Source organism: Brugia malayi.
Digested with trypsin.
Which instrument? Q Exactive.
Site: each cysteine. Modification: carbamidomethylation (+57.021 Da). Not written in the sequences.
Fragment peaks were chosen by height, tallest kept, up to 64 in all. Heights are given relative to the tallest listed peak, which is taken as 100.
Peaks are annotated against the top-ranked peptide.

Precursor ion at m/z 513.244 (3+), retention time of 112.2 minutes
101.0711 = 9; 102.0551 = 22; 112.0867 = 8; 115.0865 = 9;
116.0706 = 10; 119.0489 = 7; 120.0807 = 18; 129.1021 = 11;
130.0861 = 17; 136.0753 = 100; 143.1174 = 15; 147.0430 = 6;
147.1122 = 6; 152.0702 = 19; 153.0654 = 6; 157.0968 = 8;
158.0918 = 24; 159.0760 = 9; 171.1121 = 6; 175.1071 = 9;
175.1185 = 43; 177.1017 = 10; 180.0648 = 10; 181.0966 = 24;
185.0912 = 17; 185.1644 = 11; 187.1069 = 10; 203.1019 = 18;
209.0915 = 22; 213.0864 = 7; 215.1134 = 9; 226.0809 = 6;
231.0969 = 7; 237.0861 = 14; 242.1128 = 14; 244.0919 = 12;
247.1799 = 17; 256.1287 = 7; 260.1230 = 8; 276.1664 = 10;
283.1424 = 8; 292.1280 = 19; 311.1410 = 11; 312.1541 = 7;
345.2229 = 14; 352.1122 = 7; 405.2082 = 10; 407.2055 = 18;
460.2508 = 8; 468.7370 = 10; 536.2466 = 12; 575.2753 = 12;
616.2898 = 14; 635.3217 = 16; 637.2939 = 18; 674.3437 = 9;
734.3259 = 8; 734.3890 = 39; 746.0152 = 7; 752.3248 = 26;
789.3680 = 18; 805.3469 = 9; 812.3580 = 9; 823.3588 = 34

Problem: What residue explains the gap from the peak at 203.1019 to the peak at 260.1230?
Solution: The interval measures 57.0211 and matches glycine (G), residue mass 57.0215.

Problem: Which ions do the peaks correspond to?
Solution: 175.1185 y1+; 407.2055 y3+; 536.2466 y4+; 637.2939 y5+; 752.3248 y6+; 823.3588 y7+; 203.1019 b2+; 260.1230 b3+; 616.2898 b6+; 158.0918 y1-NH3+; 805.3469 y7-H2O+; 185.0912 b2-H2O+; 242.1128 b3-H2O+; 175.1071 a2+; 102.0551 immonium E; 112.0867 immonium R-NH3

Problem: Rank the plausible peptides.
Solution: TTGINEVADTETMR (confidence 99%)